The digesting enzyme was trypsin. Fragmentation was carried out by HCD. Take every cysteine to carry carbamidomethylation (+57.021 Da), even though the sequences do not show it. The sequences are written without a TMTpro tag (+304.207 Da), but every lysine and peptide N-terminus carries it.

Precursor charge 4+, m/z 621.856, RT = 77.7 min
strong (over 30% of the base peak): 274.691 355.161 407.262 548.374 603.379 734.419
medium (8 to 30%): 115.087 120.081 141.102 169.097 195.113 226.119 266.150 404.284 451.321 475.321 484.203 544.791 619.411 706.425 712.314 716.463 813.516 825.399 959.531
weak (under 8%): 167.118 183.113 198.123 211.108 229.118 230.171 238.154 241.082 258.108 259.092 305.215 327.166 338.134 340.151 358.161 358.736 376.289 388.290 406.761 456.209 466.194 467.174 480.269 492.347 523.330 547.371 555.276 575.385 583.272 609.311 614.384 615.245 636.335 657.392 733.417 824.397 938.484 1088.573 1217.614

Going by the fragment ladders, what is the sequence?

The neutral mass calculated from the precursor m/z 621.856 and charge 4+ is 2483.395 Da.

y ions read from the C-terminal end; the starting point is water plus a proton (19.018):
y1 451.321: +432.303 = K(+304.21)
y2 548.374: +97.053 = P
y3 619.411: +71.037 = A
y4 716.463: +97.052 = P
y5 813.516: +97.053 = P
Whole peptide (MH+) minus the last y ion: 1670.89 = an unassigned stretch

The b series is read from the N-terminus and starts from a proton (1.007):
b1 404.284: +403.277 = V with the terminal +304.21
b2 475.321: +71.037 = A
b3 603.379: +128.058 = Q
b4 734.419: +131.040 = M
b6 959.531: +225.112 = tentatively P + Q, order unknown
b7 1088.573: +129.042 = E
b8 1217.614: +129.041 = E

Given the precursor mass, the b ion at 1217.614 and the y ion at 813.516 break bonds that are 454.28 apart: an unassigned stretch

The steps fix VAQM[gap 225.112]EE[gap 454.28]PPAPK, where a mass stands for residues that they leave open.

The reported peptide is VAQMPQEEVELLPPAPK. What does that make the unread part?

225.112 Da is PQ, whose residues add up to 225.111.
454.28 Da is VELL, whose residues add up to 454.279.
The whole peptide comes to 2483.395 Da, against 2483.395 measured.

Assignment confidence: 99%
Ion assignments: 141.10: int(PA-CO), 167.12: int(PP-CO), 169.10: int(PA), 195.11: int(PP), 198.12: int(PQ-CO), 211.11: int(EV-H2O), 226.12: int(PQ), 229.12: int(EV), 241.08: int(EE-H2O), 258.11: int(QE), 259.09: int(EE), 266.15: int(PPA), 274.69: y2++, 305.22: whole tag, 340.15: int(EEV-H2O), 355.16: int(PQE), 358.16: int(EEV), 358.74: y4++, 376.29: a1, 404.28: b1, 407.26: y5++, 451.32: y1, 475.32: b2, 484.20: int(PQEE), 548.37: y2, 575.39: a3, 583.27: int(PQEEV), 603.38: b3, 619.41: y3, 706.43: a4, 712.31: int(PQEEVE), 716.46: y4, 734.42: b4, 813.52: y5, 959.53: b6, 1088.57: b7, 1217.61: b8